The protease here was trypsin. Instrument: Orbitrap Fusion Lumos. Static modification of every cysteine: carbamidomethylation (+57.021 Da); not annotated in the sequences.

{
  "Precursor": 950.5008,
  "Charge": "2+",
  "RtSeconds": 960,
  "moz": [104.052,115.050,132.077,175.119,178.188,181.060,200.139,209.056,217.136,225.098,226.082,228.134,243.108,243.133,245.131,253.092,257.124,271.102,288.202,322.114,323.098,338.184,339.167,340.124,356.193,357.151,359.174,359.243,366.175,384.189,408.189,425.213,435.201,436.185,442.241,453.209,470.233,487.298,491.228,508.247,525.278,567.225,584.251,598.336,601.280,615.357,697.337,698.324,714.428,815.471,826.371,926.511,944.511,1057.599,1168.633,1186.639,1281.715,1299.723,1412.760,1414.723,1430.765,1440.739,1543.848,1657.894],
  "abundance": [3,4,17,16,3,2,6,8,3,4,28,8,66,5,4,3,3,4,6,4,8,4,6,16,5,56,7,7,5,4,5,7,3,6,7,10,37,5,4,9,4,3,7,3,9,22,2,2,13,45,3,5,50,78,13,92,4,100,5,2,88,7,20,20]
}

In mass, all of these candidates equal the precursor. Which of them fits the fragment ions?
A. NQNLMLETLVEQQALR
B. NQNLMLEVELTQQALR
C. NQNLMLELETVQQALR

C fits best. Per candidate, the matched b and y ions number 15 for A, 15 for B and 18 for C.

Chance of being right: 99%
Ion assignments: 1299.72 is y11+; 1186.64 is y10+; 1430.77 is y12+; 1057.60 is y9+; 243.11 is b2+; 357.15 is b3+; 944.51 is y8+; 815.47 is y7+; 470.23 is b4+; 226.08 is b2-NH3+; 615.36 is y5+; 1657.89 is y14+; 1543.85 is y13+; 340.12 is b3-NH3+; 175.12 is y1+; 1168.63 is y10-H2O+; 714.43 is y6+; 453.21 is b4-NH3+; 601.28 is b5+; 228.13 is internal-NL; 442.24 is a4+; 359.24 is y3+; 359.17 is internal-NLM; 584.25 is b5-NH3+; 200.14 is internal-NL-CO; 288.20 is y2+; 487.30 is y4+; 356.19 is internal-QNL; 1412.76 is y12-H2O+; 243.13 is internal-LE; 926.51 is y8-H2O+; 1281.72 is y11-H2O+; 225.10 is b2-H2O+; 245.13 is internal-LM; 598.34 is y5-NH3+; 826.37 is b7-NH3+; 104.05 is M immonium; 257.12 is internal-QQ; 217.14 is internal-LM-CO; 697.34 is b6-NH3+